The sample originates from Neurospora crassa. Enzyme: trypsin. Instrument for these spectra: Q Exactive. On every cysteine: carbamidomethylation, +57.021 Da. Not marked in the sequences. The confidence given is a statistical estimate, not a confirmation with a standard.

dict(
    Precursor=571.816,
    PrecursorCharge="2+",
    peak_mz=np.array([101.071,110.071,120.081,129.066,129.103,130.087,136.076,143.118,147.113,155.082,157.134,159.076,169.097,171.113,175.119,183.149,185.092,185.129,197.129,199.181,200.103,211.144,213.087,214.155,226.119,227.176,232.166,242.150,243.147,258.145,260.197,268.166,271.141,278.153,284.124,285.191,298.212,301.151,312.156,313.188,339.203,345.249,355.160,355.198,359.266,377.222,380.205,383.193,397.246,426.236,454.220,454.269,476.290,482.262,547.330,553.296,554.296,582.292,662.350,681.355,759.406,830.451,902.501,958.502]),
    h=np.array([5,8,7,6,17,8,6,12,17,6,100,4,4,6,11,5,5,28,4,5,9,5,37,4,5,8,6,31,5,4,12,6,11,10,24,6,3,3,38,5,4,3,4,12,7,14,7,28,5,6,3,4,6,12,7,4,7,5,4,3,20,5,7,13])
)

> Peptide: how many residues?
A total of 12 residues.

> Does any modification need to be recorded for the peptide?
None to report.

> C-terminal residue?
Lysine (K)

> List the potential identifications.
AIGAAPDAVVMK
Chance of being right: 0.99

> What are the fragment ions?
| m/z | ion |
|---|---|
| 147.113 | y1 |
| 278.153 | y2 |
| 377.222 | y3 |
| 476.290 | y4 |
| 547.330 | y5 |
| 662.350 | y6 |
| 759.406 | y7 |
| 380.205 | y7 2+ |
| 830.451 | y8 |
| 958.502 | y10 |
| 185.129 | b2 |
| 242.150 | b3 |
| 313.188 | b4 |
| 129.103 | y1-H2O |
| 130.087 | y1-NH3 |
| 157.134 | a2 |
| 214.155 | a3 |
| 285.191 | a4 |
| 101.071 | internal GA-CO |
| 129.066 | internal GA |
| 143.118 | internal IG-CO |
| 169.097 | internal AP |
| 171.113 | internal IG |
| 185.092 | internal PD-CO |
| 200.103 | internal GAA |
| 213.087 | internal PD |
| 284.124 | internal APD |
| 355.160 | internal AAPD |
| 383.193 | internal PDAV |
| 482.262 | internal PDAVV |

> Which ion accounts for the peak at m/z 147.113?
m/z 147.113 is due to y1, that is, the last residue (K), charge 1+.

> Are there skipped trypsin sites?
Zero missed sites.